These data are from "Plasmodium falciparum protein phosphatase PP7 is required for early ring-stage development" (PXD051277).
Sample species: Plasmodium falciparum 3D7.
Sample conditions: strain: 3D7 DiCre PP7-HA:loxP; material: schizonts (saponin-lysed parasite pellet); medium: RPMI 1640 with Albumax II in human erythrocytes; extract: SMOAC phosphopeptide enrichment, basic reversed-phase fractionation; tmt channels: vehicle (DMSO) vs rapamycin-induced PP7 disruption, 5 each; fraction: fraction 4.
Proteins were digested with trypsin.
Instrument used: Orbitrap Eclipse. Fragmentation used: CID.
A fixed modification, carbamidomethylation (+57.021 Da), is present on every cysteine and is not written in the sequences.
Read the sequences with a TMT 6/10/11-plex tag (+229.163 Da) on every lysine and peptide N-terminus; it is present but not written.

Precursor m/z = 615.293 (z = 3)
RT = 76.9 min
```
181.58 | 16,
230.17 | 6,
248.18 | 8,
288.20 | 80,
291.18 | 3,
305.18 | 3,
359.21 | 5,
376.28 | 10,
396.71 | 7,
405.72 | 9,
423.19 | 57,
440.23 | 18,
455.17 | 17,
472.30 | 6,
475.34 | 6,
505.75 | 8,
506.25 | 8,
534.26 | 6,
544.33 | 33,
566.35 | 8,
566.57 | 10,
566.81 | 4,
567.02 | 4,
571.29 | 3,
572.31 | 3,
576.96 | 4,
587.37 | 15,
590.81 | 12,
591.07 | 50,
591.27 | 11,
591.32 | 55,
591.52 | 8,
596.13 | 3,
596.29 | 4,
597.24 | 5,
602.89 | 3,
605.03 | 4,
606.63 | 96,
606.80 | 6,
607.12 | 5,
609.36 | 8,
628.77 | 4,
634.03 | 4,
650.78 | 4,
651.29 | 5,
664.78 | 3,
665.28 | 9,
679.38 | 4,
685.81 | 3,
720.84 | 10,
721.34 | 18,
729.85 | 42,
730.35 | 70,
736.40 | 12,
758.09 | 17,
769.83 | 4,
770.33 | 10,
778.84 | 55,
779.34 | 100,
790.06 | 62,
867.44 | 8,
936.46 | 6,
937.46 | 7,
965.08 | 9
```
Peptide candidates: {"ELHS(ph)NSMGYIDIR": "60%", "ELHSNS(ph)MGYIDIR": "40%"}
Protein: Uncharacterized protein (PF3D7_1359900, A0A5K1K916)
Peaks accounted for for the first candidate:
230.17: cleaved tag
288.20: y2
305.18: b3++
359.21: b1
396.71: b5-H3PO4++
440.23: b6-H3PO4++
472.30: b2
505.75: b7-H3PO4++
506.25: b7-H3PO4++ iso1
534.26: b8-H3PO4++
609.36: b3
664.78: b9++
679.38: y5
729.85: b11-H3PO4++
730.35: b11-H3PO4++ iso1
736.40: y6
769.83: b11-H2O++
770.33: b11-NH3++
778.84: b11++
779.34: b11++ iso1
867.44: y7
936.46: y8-H2O
937.46: y8-H2O iso1